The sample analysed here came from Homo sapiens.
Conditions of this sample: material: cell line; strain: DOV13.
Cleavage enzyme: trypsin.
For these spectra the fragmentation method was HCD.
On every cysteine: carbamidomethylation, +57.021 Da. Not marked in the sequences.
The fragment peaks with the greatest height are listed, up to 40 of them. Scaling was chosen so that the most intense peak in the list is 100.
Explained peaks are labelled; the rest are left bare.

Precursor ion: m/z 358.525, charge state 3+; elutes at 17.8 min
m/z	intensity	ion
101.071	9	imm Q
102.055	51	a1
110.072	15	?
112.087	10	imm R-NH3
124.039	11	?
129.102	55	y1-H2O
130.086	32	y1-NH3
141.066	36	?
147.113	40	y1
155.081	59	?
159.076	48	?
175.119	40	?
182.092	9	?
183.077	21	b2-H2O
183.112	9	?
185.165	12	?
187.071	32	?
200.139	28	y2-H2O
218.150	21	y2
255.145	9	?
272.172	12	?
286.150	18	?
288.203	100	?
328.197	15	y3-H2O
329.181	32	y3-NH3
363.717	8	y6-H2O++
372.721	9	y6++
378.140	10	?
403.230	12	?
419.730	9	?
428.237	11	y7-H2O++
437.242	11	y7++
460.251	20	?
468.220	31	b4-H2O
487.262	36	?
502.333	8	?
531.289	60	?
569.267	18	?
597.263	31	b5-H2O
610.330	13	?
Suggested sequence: EAERELQAK
Confidence: confident
PTMs: none
Molecular formula: C44H76N14O17
Explained intensity: 41%
Bond coverage: 4 of 8
Protein match: Septin-10 (SEPTIN10, Q9P0V9)
Position in protein: 383-391
Protein's organism: Homo sapiens
Observed mass: 1072.553 Da
Order not shown by the fragments: E1-A2, R4-Q7